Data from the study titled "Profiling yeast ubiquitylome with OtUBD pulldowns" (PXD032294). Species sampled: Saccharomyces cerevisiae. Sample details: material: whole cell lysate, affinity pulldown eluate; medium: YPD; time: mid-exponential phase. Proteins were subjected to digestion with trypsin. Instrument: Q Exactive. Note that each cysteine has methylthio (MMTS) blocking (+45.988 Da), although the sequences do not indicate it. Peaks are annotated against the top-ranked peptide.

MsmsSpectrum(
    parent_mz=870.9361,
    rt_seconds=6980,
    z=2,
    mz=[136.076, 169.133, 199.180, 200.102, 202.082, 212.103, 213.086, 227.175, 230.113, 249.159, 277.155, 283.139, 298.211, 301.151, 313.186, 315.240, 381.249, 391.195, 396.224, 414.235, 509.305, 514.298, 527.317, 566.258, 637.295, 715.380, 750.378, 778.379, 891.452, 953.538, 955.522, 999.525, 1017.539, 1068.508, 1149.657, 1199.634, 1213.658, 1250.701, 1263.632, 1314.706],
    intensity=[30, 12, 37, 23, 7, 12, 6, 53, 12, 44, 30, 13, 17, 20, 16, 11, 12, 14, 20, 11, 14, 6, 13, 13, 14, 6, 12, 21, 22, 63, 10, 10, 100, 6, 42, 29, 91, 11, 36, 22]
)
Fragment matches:
y6	778.379
y7	891.452
y10	1263.632
b2	277.155
b3	391.195
y10-CH4SO	1199.634
a2	249.159
Imm-Y	136.076
Assignment: IYNSPFQLNM(+15.99)LQEK
Confidence: 0.90
Modifications: oxidation on M10 | Molecular formula: C78H121N19O24S | Backbone bonds with an ion: 5 of 13 | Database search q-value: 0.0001 | From protein: Transmembrane 9 superfamily member 1 (EMP70, P32802) | Organism: Saccharomyces cerevisiae